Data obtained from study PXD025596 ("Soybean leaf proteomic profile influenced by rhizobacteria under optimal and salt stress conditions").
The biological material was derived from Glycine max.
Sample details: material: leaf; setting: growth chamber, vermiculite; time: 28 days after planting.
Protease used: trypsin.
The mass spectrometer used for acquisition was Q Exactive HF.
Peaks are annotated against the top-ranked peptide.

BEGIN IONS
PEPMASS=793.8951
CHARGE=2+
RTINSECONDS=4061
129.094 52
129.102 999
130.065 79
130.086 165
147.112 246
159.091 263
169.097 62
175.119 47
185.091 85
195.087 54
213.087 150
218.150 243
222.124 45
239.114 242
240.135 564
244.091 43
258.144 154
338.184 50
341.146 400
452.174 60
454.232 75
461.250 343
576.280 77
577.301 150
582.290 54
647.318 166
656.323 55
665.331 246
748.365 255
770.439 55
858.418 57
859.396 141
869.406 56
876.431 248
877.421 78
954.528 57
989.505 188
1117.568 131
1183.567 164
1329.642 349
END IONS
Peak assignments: 147.11: y1, 218.15: y2, 461.25: y4, 576.28: y5, 647.32: y6, 748.37: y7, 876.43: y8, 989.51: y9, 1117.57: y10, 1329.64: y12, 665.33: y12(2+), 258.14: b2, 1183.57: b11, 129.10: y1-18, 130.09: y1-17, 858.42: y8-18, 859.40: y8-17, 656.32: y12-18(2+), 240.14: b2-18, 185.09: int. PD-28, 213.09: int. PD, 244.09: int. DQ, 341.15: int. PDQ, 454.23: int. PDQL, 582.29: int. PDQLQ, 159.09: immonium W
Ranking:
1. KEPDQLQTADGWAK - 99%
PTMs: none
Theoretical neutral mass: 1585.7736 Da
Mass error: +1.3 ppm
Share of listed intensity explained: 84%
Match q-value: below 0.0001
Order not fixed by the main ion series: K1-E2, P3-D4